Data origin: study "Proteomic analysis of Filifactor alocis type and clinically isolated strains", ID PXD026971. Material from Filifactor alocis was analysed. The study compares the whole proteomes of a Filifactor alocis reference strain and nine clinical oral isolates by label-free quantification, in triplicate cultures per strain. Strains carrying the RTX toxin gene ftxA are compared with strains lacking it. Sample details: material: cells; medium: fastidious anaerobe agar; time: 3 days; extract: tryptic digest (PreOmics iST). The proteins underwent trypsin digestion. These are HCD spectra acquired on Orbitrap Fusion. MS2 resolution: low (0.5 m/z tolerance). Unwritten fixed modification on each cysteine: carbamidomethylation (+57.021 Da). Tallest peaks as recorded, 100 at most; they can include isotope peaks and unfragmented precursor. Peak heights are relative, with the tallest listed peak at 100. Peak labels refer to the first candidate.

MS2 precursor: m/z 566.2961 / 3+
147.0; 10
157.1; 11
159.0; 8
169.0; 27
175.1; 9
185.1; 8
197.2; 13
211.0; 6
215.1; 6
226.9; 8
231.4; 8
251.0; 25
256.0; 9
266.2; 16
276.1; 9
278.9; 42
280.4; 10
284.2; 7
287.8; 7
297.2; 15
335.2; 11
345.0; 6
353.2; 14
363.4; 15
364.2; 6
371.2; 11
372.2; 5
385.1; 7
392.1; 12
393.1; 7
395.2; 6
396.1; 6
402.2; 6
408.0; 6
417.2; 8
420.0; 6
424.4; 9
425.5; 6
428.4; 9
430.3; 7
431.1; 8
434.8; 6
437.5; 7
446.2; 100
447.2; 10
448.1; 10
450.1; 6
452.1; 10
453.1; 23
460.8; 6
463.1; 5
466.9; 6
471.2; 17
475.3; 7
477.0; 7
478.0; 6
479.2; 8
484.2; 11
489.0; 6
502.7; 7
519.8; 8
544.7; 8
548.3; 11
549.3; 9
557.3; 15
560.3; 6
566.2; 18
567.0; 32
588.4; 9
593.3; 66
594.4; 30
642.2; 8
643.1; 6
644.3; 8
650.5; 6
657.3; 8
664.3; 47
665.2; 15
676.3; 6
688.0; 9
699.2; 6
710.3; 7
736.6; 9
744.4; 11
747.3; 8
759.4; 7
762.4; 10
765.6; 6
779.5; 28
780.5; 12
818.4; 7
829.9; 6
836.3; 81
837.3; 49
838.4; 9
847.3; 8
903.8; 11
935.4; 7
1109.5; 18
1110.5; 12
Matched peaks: {"157.1": "y1-H2O", "175.1": "y1", "251.0": "a2", "276.1": "y2", "278.9": "b2", "297.2": "y5++", "371.2": "y3-H2O", "392.1": "b3", "431.1": "b8++", "446.2": "y4", "447.2": "y4 isotope", "471.2": "b4-H2O", "593.3": "y5", "594.4": "y5 isotope", "657.3": "b6-H2O", "664.3": "y6", "665.2": "y6 isotope", "744.4": "b7-H2O", "779.5": "y7", "780.5": "y7 isotope", "836.3": "y8", "837.3": "y8 isotope", "935.4": "y9", "1109.5": "y11", "1110.5": "y11 isotope"}
Best hit: MFIPVSSVGDAFGLTR (confidence 0.99)
Modified residues: none; Precursor error: +0.6 ppm; Explained intensity: 49%; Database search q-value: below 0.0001; Neutral mass: 1695.866 Da; Residues the ladder does not order: M1-F2, P4-V5, G13-L14